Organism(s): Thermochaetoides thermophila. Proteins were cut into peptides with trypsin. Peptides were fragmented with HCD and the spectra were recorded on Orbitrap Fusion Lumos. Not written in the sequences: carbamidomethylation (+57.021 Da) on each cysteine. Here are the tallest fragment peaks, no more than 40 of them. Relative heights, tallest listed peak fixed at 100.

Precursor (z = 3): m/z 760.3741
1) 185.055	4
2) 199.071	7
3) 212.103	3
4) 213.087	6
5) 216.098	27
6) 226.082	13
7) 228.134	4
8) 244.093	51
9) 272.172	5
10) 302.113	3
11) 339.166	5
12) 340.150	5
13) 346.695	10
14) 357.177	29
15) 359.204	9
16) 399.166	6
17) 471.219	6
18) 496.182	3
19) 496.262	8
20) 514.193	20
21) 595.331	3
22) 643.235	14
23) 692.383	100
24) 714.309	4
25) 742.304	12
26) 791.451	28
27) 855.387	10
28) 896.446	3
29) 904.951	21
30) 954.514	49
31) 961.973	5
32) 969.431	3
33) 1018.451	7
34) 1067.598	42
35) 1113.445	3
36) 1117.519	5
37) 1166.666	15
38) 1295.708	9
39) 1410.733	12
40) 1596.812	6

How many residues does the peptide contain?
Its length is 19 residues.

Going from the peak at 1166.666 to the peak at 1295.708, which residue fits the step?
Observed 129.042, residue mass 129.043, matched to glutamate (E).

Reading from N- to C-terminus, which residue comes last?
R, arginine.

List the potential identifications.
- NELNPDWDEVLYVPVHSPR, probability 0.99

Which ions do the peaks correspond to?
internal-NP at 212.103, internal-PD at 213.087, a2 at 216.098, b2-H2O at 226.082, internal-LN at 228.134, b2 at 244.093, y2 at 272.172, internal-DW at 302.113, b3-H2O at 339.166, b3-NH3 at 340.150, y6 2+ at 346.695, b3 at 357.177, y3 at 359.204, internal-PDW at 399.166, b4 at 471.219, y4 at 496.262, internal-PDWD at 514.193, y5 at 595.331, internal-PDWDE at 643.235, y6 at 692.383, internal-PDWDEV at 742.304, y7 at 791.451, y15-NH3 2+ at 896.446, y15 2+ at 904.951, y8 at 954.514, y16 2+ at 961.973, y9 at 1067.598, b9 at 1113.445, y10 at 1166.666, y11 at 1295.708, y12 at 1410.733, y13 at 1596.812

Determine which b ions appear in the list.
b2, b3, b4 and b9.